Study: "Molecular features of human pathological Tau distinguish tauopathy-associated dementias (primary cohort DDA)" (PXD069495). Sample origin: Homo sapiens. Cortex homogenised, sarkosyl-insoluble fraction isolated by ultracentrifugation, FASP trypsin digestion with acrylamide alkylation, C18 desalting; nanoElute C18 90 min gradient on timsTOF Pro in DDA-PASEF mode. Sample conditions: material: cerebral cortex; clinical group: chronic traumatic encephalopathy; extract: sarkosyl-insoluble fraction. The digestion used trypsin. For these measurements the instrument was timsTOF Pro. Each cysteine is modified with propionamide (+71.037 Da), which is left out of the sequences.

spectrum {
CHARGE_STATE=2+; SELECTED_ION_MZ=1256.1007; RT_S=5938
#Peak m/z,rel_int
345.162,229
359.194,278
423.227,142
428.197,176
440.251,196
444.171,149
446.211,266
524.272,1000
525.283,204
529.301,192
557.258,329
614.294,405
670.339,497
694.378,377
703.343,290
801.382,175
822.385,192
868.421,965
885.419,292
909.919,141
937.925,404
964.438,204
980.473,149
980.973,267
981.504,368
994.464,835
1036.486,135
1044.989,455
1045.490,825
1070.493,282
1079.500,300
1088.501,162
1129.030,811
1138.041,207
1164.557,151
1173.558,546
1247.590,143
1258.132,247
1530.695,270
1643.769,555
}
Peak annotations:
359.194: internal GITS
423.227: y4
444.171: b4
524.272: y5
557.258: b5
670.339: b6
694.378: y7
801.382: b7
822.385: b14^2
868.421: y8
937.925: b16^2
964.438: b8
981.504: y9
994.464: b17^2
1036.486: b18-NH3^2
1044.989: b18^2
1045.490: b18^2+i
1079.500: b19-H2O^2
1088.501: b19^2
1129.030: b20-H2O^2
1138.041: b20^2
1164.557: b21-H2O^2
1173.558: b21^2
1247.590: p-NH3^2
1530.695: b13
1643.769: b14
Proposed peptides:
* ADQELLMYSHDNIICGITSVAF (confident)
Molecular formula: C110H171N27O36S2; Precursor mass error: +1.9 ppm; Bonds covered: 14 of 21; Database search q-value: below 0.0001; Source protein: Guanine nucleotide-binding protein G(I)/G(S)/G(T) subunit beta-2 (GNB2, P62879); Species: Homo sapiens